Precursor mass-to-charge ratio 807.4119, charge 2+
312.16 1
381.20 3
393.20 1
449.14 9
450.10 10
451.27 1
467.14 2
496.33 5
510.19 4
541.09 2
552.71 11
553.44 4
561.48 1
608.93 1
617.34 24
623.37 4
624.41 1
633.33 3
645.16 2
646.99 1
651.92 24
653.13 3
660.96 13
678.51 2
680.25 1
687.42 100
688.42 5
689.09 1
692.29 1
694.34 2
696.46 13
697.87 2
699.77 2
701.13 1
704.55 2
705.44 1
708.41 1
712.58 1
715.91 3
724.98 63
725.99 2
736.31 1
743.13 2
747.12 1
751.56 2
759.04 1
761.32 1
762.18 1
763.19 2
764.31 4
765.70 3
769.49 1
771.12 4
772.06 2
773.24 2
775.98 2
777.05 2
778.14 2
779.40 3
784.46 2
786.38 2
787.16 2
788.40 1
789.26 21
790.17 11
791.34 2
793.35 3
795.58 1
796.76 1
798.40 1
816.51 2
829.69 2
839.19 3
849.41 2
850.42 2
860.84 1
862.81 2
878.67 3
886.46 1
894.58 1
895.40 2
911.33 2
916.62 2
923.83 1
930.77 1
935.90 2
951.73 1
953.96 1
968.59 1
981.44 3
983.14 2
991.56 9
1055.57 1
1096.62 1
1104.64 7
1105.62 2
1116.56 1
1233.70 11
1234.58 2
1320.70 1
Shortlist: {"[TMTpro]-NDVMNLLESAGF": "strong"}
Modifications: a TMTpro tag on the N-terminus
Monoisotopic mass: 1612.8091 Da
Matched intensity: 11%
Bonds covered: 6 of 11
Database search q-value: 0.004
Protein match: Structural maintenance of chromosomes protein 3 (SMC3, Q9UQE7)
Residues: 119-130
Protein's organism: Homo sapiens
Neutral mass: 1612.809 Da
Cleavage: one end was not made by the enzyme
Stretches of unproven order: N1-V3, S9-F12
Peak assignments: y4 at 381.20 | y5 at 510.19 | y6 at 623.37 | y9 at 981.44 | b3 at 633.33 | b4 at 764.31 | b5 at 878.67 | b6 at 991.56 | b7 at 1104.64 | b8 at 1233.70 | y6 iso1 at 624.41 | b7 iso1 at 1105.62 | b8 iso1 at 1234.58

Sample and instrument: Sample: Homo sapiens. The enzyme used for digestion was trypsin. MS instrument: Orbitrap Eclipse | fragmentation: CID. Fragment tolerance: 0.5 m/z.